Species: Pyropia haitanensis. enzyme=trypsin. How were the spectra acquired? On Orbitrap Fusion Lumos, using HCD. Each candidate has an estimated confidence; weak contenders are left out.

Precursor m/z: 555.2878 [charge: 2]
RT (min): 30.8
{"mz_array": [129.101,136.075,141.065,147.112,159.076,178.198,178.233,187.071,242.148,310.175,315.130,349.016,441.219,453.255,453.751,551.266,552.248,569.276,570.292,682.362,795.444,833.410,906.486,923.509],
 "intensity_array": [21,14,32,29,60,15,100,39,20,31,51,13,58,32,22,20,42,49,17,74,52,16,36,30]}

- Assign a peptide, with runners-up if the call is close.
  GEQLIQMYK 99%

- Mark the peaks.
  y_1-H2O (129.101) | imm. Y (136.075) | y_1 (147.112) | a_2 (159.076) | b_2 (187.071) | int(QL) (242.148) | y_2 (310.175) | b_3 (315.130) | y_3 (441.219) | y_4-H2O (551.266) | y_4-NH3 (552.248) | y_4 (569.276) | y_5 (682.362) | y_6 (795.444) | y_7-NH3 (906.486) | y_7 (923.509)

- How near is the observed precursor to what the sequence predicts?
  The m/z should be 555.2866 in theory, so the error is +2.1 ppm.